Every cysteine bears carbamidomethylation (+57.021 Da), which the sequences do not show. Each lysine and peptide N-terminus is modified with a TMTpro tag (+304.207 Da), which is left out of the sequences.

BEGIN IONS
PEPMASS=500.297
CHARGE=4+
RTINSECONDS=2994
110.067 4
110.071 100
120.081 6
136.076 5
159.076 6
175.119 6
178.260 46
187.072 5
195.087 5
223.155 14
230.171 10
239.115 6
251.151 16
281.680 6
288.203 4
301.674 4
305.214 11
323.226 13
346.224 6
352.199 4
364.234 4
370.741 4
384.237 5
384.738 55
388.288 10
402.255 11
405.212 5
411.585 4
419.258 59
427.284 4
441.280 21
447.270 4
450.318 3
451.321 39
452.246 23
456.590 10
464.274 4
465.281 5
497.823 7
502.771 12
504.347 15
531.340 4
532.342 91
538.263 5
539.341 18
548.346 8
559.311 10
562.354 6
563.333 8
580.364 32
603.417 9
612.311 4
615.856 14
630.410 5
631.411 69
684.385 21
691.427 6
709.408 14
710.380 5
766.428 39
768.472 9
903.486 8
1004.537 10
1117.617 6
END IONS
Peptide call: NLVHIITHGEEK
Assignment confidence: 99%
Close rivals: nothing close
Calculated monoisotopic mass: 1997.1555 Da
Share of listed intensity explained: 81%
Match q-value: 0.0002
Organism: Mus musculus
Annotated peaks:
mz,ion
110.071,imm. H
159.076,GE-CO internal
187.072,GE internal
195.087,HG internal
223.155,HI-CO internal
239.115,TH internal
251.151,HI internal
281.680,y2-H2O 2+
305.214,intact tag
352.199,ITH internal
364.234,HII internal
384.738,b4 2+
411.585,b8 3+
419.258,b1
441.280,b5 2+
451.321,y1
452.246,y5 2+
456.590,y9 3+
465.281,HIIT internal
497.823,b6 2+
502.771,y6 2+
504.347,a2
532.342,b2
539.341,b7-H2O 2+
548.346,b7 2+
559.311,y7 2+
562.354,y2-H2O
563.333,y2-NH3
580.364,y2
603.417,a3
615.856,y8 2+
631.411,b3
684.385,y9 2+
709.408,y3
766.428,y4
768.472,b4
903.486,y5
1004.537,y6
1117.617,y7

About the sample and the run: Derived from Mus musculus. Sample details: material: heart. The digest was prepared with trypsin. The instrument in this experiment was Orbitrap Fusion Lumos; ions were fragmented by HCD.